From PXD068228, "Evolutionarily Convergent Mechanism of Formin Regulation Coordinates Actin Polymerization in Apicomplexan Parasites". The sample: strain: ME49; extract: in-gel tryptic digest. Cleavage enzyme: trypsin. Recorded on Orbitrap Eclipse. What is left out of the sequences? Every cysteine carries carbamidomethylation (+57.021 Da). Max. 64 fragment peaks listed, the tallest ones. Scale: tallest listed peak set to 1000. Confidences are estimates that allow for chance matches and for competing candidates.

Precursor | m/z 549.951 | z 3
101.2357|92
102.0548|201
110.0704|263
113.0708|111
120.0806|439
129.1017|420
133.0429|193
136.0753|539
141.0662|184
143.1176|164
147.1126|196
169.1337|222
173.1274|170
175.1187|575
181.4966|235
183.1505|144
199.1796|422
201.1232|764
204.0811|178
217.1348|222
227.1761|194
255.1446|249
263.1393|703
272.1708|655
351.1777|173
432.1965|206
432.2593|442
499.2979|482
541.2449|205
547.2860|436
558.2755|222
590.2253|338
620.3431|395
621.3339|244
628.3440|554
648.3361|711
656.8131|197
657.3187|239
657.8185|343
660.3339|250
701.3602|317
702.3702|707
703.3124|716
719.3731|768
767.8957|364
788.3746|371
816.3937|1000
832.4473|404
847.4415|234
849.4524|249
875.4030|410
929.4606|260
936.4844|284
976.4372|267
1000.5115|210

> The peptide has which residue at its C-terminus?
Arginine (R).

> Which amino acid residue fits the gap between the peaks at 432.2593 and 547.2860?
The step is 115.0267; aspartate (D) has residue mass 115.0269 and matches it.

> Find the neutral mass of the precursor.
Subtract 1.00728 from the m/z and multiply the result by 3: 1646.831 Da.

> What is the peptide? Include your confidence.
  KGDCEILLATDVASR: almost certain, 99%

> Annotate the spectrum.
immonium E at 102.0548, immonium C(cam) at 133.0429, y1 at 175.1187, y7-H2O++ at 351.1777, y4 at 432.2593, y5 at 547.2860, b5 at 590.2253, y6 at 648.3361, y7-H2O at 701.3602, b6 at 703.3124, y7 at 719.3731, b7 at 816.3937, y8 at 832.4473, b8 at 929.4606, b9 at 1000.5115

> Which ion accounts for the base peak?
Ion b7 is the peak at m/z 816.3937: the first 7 residues (KGDCEIL), charge 1+.